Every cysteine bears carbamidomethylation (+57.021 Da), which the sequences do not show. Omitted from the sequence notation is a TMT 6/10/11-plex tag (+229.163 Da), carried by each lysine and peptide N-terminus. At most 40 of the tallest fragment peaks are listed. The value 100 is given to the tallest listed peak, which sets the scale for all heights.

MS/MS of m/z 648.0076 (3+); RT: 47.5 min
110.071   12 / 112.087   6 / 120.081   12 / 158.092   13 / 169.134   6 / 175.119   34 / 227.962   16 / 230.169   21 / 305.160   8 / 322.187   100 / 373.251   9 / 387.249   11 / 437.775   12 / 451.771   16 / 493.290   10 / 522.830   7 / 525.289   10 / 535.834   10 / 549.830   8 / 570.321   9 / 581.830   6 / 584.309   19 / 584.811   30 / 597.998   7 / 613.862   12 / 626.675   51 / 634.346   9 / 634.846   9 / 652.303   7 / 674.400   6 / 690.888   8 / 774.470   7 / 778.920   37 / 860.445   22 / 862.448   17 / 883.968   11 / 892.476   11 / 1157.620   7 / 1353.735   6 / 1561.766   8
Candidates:
1. GKEEM(ox)LQSQDFR (0.99)
Mods: oxidation on M5
Monoisotopic mass: 1941.0032 Da
Precursor mass error: -1.1 ppm
Matched intensity: 47%
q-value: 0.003
From protein: Alpha-actinin, sarcomeric (Actn, P18091)
Taxon: Drosophila melanogaster
Observed mass: 1941.001 Da
Peak labels: 322.19: y2; 626.68: parent-64^3; 175.12: y1; 230.17: intact tag; 451.77: b4^2; 158.09: y1-17; 120.08: Imm-F; 387.25: b3^2; 525.29: b5^2; 305.16: y2-17; 652.30: y5; 112.09: Imm-R-17; 581.83: b6^2

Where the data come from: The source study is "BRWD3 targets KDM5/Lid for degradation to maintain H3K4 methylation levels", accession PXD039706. The sample was obtained from Drosophila melanogaster. Sample details: material: embryos; time: 18-24 h after egg laying; extract: anti-HA immunoprecipitation; mixed conditions: BRWD3-HA IP and Oregon-R control IP, 3 replicates each. Digestion: trypsin. The mass spectrometer used was Orbitrap Fusion, with HCD as the fragmentation method.